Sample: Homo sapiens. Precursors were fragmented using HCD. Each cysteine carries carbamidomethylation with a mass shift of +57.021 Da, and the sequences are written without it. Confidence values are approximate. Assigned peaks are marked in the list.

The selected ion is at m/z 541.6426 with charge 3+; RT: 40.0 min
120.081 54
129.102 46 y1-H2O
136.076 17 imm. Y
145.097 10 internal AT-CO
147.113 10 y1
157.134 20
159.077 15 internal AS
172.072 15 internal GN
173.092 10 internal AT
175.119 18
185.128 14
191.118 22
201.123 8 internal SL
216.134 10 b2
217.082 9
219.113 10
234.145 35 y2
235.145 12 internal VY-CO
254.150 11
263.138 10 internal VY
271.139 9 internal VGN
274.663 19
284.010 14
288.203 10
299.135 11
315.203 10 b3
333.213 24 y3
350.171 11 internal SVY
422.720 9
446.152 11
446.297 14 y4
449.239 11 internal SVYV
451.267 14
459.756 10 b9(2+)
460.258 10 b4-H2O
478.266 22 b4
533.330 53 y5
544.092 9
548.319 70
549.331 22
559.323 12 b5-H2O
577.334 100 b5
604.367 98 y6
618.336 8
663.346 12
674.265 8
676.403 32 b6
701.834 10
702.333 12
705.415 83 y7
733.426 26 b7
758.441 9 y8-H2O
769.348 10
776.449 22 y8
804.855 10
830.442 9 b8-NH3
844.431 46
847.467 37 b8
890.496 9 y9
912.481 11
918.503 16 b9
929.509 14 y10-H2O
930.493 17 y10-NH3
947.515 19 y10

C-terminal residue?
Lysine (K)

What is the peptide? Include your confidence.
* KSVYVVGNATASLVSK: 0.99

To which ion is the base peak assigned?
The signal at m/z 577.334 corresponds to b5, namely the first 5 residues (KSVYV), charge 1+.

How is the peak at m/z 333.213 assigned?
Assignment for m/z 333.213: y3, i.e. the last 3 residues (VSK), charge 1+.